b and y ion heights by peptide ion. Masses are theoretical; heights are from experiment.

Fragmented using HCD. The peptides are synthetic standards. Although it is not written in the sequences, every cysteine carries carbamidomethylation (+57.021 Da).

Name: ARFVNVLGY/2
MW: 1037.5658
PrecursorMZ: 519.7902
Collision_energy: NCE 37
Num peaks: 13
182.081 83 y1
228.146 5 b2
239.103 59 y2
294.666 7 b5++
344.200 1 b6++
352.187 3 y3
375.214 3 b3
429.253 2 b8++
474.282 8 b4
588.325 97 b5
687.394 100 b6
800.478 34 b7
857.499 27 b8

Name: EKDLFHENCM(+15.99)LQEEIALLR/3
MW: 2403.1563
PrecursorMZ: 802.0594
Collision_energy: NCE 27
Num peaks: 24
175.119 22 y1
258.145 11 b2
288.203 8 y2
401.287 16 y3
472.324 28 y4
585.408 25 y5
660.771 18 b10++
696.355 8 y11++
714.451 47 y6
717.313 25 b11++
770.383 19 b6
781.342 9 b12++
843.493 100 y7
886.427 29 y14++
899.426 7 b7
910.385 10 b14++
966.927 8 b15++
971.552 68 y8
1013.469 9 b8
1016.503 9 y16++
1058.988 10 b17++
1074.017 18 y17++
1084.636 27 y9
1433.619 10 b11

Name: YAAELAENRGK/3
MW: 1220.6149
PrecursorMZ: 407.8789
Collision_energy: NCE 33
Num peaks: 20
147.113 3 y1
204.134 3 y2
235.108 26 b2
237.643 2 y4++
302.164 3 y5++
306.145 5 b3
337.683 16 y6++
360.235 4 y3
394.225 30 y7++
435.187 2 b4
458.746 10 y8++
474.278 35 y4
494.265 18 y9++
529.783 11 y10++
548.271 1 b5
603.321 50 y5
674.358 100 y6
787.442 48 y7
916.485 11 y8
987.522 1 y9

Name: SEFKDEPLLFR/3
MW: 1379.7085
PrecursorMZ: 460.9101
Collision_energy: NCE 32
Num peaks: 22
175.119 25 y1
217.082 30 b2
218.139 2 y3++
304.140 1 b5++
322.187 38 y2
323.208 8 y5++
364.150 3 b3
368.661 2 b6++
417.187 3 b7++
435.271 100 y3
492.245 5 b4
509.290 8 y8++
548.355 31 y4
582.824 4 y9++
607.272 7 b5
645.408 30 y5
736.315 25 b6
774.451 7 y6
833.368 3 b7
889.478 19 y7
946.452 2 b8
1017.573 1 y8

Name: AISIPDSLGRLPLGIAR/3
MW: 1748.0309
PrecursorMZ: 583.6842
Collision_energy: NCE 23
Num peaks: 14
185.128 11 b2
272.160 7 b3
313.703 1 y6++
385.245 3 b4
476.806 1 y9++
533.348 1 y10++
562.327 1 b11++
576.864 3 y11++
626.398 1 y6
634.378 1 y12++
682.904 100 y13++
739.446 6 y14++
782.962 90 y15++
839.504 1 y16++